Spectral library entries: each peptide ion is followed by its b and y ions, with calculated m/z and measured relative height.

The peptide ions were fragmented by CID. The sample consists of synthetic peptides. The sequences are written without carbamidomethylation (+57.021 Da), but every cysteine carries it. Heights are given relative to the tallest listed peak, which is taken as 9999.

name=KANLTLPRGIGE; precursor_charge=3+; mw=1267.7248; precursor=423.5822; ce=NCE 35
# peak_mz,norm. int.,assignment
148.060,748,y1
200.139,19,b2
205.082,1322,y2
214.137,7,b4++
264.661,1050,b5++
314.674,8500,y6++
318.166,32,y3
321.203,987,b6++
369.729,65,b7++
371.216,1201,y7++
375.187,267,y4
427.266,87,b4
447.780,836,b8++
476.290,87,b9++
478.282,39,y9++
528.314,2644,b5
531.289,157,y5
532.832,4877,b10++
535.304,13,y10++
561.343,4162,b11++
628.341,9999,y6
641.398,3452,b6
741.425,631,y7
842.473,19,y8

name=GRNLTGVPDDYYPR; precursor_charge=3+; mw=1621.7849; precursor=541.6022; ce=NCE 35
# peak_mz,norm. int.,assignment
175.119,44,y1
214.130,22,b2
218.121,16,y3++
221.132,18,b4++
272.172,226,y2
299.653,64,y4++
300.167,102,b6++
328.173,181,b3
349.701,2396,b7++
398.227,248,b8++
435.235,820,y3
441.257,84,b4
455.741,168,b9++
463.206,9999,y7++
513.254,447,b10++
591.775,54,y10++
594.786,572,b11++
598.298,198,y4
599.326,420,b6
648.317,27,y11++
676.318,311,b12++
698.394,6357,b7
705.338,88,y12++
713.325,190,y5
783.389,15,y13++
795.447,10,b8
828.352,190,y6
910.474,26,b9
925.405,3171,y7
1024.473,1,y8
1025.501,16,b10
1081.495,17,y9
1188.564,1,b11

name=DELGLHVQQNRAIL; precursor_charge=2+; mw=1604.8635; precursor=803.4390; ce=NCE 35
# peak_mz,norm. int.,assignment
245.077,109,b2
245.186,109,y2
316.223,28,y3
358.161,113,b3
415.182,357,b4
471.280,63,y8++
472.324,305,y4
528.266,297,b5
539.809,1178,y9++
586.367,639,y5
596.352,340,y10++
624.862,1115,y11++
645.831,1055,b11++
665.325,1305,b6
681.350,4221,b12++
681.404,4221,y12++
714.426,1068,y6
737.892,9999,b13++
745.926,2116,y13++
764.394,1695,b7
842.484,2442,y7
892.452,557,b8
941.553,2152,y8
1020.511,375,b9
1078.612,2250,y9
1134.554,206,b10
1191.696,146,y10
1248.717,359,y11
1290.655,30,b11
1361.692,78,b12
1361.801,78,y12
1474.776,6,b13

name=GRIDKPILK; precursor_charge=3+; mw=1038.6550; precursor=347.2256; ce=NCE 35
# peak_mz,norm. int.,assignment
147.113,1228,y1
164.111,2,b3++
214.130,1157,b2
221.624,40,b4++
235.670,9999,y4++
260.197,1183,y2
285.672,470,b5++
299.718,2171,y5++
327.214,807,b3
334.198,1200,b6++
357.231,99,y6++
373.281,1282,y3
390.740,1509,b7++
413.773,203,y7++
442.241,5727,b4
447.282,4419,b8++
470.334,6674,y4
570.336,3879,b5
598.429,86,y5
667.389,14,b6
713.456,20,y6
780.473,10,b7

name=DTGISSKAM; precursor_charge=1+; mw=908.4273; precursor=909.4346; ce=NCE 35
# peak_mz,norm. int.,assignment
274.103,85,b3
349.190,713,y3
387.187,551,b4
436.222,782,y4
474.219,1074,b5
523.254,1753,y5
561.251,1468,b6
636.339,264,y6
689.346,2595,b7
693.360,881,y7
760.384,9999,b8
794.408,4421,y8

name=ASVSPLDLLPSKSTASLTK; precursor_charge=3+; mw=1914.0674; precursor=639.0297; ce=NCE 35
# peak_mz,norm. int.,assignment
248.160,10,y2
258.145,131,b3
260.160,9,y5++
345.177,828,b4
361.245,18,y3
442.230,27,b5
448.277,54,y4
461.764,16,y9++
510.290,525,y10++
519.314,23,y5
555.314,63,b6
566.832,801,y11++
604.848,118,b12++
620.361,179,y6
623.374,380,y12++
648.364,3,b13++
670.341,97,b7
680.888,288,y13++
698.888,60,b14++
707.393,89,y7
737.430,194,y14++
777.922,64,b16++
783.425,57,b8
785.956,9999,y15++
835.488,65,y8
879.006,6791,y17++
884.988,46,b18++
896.509,87,b9
1019.573,80,y10
1080.594,18,b11
1132.657,15,y11
1245.741,10,y12

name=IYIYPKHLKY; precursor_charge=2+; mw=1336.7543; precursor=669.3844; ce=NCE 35
# peak_mz,norm. int.,assignment
277.155,3410,b2
310.176,1023,y2
390.239,2494,b3
393.237,495,y6++
423.260,479,y3
458.258,120,b7++
474.769,625,y7++
514.800,352,b8++
531.311,2810,y8++
553.302,535,b4
560.319,1113,y4
578.847,9999,b9++
612.842,2119,y9++
650.355,418,b5
688.414,195,y5
778.450,155,b6
785.467,5912,y6
915.509,283,b7
948.530,3352,y7
1028.593,2922,b8
1061.614,2651,y8
1156.688,71,b9
1224.678,83,y9

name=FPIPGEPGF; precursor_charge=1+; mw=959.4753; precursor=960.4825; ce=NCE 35
# peak_mz,norm. int.,assignment
320.160,2186,y3
358.213,321,b3
449.203,133,y4
455.265,88,b4
506.225,11,y5
512.287,162,b5
603.277,9999,y6
641.329,5244,b6
716.361,953,y7
738.382,112,b7
795.404,418,b8
813.414,355,y8